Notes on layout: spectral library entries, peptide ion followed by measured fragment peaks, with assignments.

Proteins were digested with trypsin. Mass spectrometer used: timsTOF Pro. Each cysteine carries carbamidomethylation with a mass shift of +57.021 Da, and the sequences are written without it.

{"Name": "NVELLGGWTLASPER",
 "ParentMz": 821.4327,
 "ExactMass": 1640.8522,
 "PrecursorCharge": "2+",
 "peaks": [[107.119, 1], [212.111, 1], [244.135, 2], [324.197, 1], [325.150, 2, "b3-H2O"], [326.133, 3, "b3-NH3"], [341.182, 1], [343.159, 43, "b3"], [343.174, 3], [352.205, 2], [353.190, 1], [355.158, 1], [357.174, 3], [366.196, 2], [369.213, 2, "internal-LASP"], [370.191, 2], [384.187, 2, "y3-NH3"], [386.215, 2], [394.225, 1], [401.212, 12, "y3"], [408.136, 2], [412.225, 1], [415.245, 1], [422.835, 2], [439.213, 2, "b4-NH3"], [440.230, 2], [456.243, 28, "b4"], [458.247, 1], [464.518, 1], [470.264, 4], [471.220, 1, "y4-NH3"], [475.713, 1], [485.290, 1], [488.243, 25, "y4"], [496.234, 1], [508.260, 1], [510.262, 1], [516.266, 2], [525.306, 2], [527.338, 1], [528.295, 2], [541.271, 2, "y5-H2O"], [541.331, 2, "a5"], [552.268, 4], [553.363, 1], [558.302, 1], [559.241, 1], [559.282, 16, "y5"], [561.290, 2], [566.772, 2], [569.328, 11, "b5"], [584.814, 2, "y11-H2O²⁺"], [587.296, 1], [599.349, 1], [609.319, 2, "b6-NH3"], [609.336, 1], [610.331, 4], [626.354, 5, "b6"], [628.345, 1], [645.326, 2], [650.859, 2], [666.339, 2, "b7-NH3"], [666.378, 2], [672.363, 16, "y6"], [683.369, 4, "b7"], [685.364, 2], [686.716, 1], [709.365, 1], [715.375, 1], [721.368, 2], [724.384, 1], [740.431, 1], [756.390, 2, "y7-NH3"], [769.401, 2], [773.413, 25, "y7"], [795.402, 1], [798.417, 1], [811.990, 2], [812.926, 1, "precursor-NH3²⁺"], [823.459, 1], [827.434, 1], [841.456, 2, "a8"], [844.456, 1], [869.453, 7, "b8"], [890.461, 2], [947.482, 1], [953.491, 1], [959.496, 17, "y8"], [1016.511, 21, "y9"], [1050.547, 1], [1056.516, 2, "y10-NH3"], [1062.542, 1], [1065.560, 3, "b10-H2O"], [1073.534, 100, "y10"], [1073.571, 3], [1074.583, 4], [1186.613, 46, "y11"], [1299.696, 2, "y12"], [1300.701, 5], [1428.741, 5, "y13"]]}
Conf.: high, 99%